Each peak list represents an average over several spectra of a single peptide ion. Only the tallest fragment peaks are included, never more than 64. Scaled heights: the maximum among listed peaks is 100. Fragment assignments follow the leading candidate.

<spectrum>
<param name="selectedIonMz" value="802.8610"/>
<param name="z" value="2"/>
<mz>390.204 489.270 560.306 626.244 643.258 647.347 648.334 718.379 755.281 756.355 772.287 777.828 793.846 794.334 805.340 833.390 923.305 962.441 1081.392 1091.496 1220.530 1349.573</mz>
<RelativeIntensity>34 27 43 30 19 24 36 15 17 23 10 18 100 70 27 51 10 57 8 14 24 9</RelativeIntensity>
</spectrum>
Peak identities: y3 +QSR = 390.204; y4 +V = 489.270; y5 +A = 560.306; y6 +S = 647.347; y7 +A = 718.379; y8 +D = 833.390; y9 +E = 962.441; y10 +E = 1091.496; y11 +E = 1220.530; b6 = 643.258; b7 +E = 772.287; b6-NH3 = 626.244; b7-NH3 = 755.281; precursor-H2O²⁺ = 793.846; precursor-NH3²⁺ = 794.334
Match: QGAQEEEDASAVQSR - 99%
Modifications: none
Calculated mass: 1603.7074 Da
Intensity explained: 80%
Bonds covered: 9 of 14
Order not shown by the fragments: Q1-Q4, Q13-R15

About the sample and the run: Material from Zea mays was analysed. The peptide ions were fragmented by CID.